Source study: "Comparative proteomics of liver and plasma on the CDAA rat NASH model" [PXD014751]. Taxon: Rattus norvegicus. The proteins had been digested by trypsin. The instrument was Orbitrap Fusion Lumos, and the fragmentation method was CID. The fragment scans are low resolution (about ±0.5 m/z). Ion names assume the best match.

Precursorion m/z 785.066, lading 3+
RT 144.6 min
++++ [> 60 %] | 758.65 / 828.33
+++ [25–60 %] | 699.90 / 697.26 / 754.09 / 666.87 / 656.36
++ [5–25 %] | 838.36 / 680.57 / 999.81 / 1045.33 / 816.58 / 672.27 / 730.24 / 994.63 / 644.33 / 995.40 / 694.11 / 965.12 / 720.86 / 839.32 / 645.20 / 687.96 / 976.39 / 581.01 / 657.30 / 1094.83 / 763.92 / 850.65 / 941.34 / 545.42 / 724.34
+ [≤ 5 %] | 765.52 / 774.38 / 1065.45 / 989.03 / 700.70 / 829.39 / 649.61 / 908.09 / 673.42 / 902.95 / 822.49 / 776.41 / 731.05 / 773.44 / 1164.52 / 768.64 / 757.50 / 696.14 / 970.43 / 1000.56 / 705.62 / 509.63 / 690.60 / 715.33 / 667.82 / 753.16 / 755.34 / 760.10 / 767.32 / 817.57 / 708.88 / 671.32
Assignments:
680.57,b12 2+
697.26,b18 3+
730.24,b19 3+
758.65,b13 2+
838.36,y7
839.32,y7 iso1
965.12,b17 2+
976.39,y8-H2O
1045.33,b18 2+
1065.45,y9
First choice: [TMT6plex]-HLGPGLVDAAQARPSDNC[Carbamidomethyl]VF (near certain)
PTMs: a TMT 6/10/11-plex tag on the N-terminus and carbamidomethylation on C18
Explained intensity: 35%
Backbone bonds with an ion: 6 of 19
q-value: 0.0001
Residues the ladder does not order: H1-Q11, P14-N17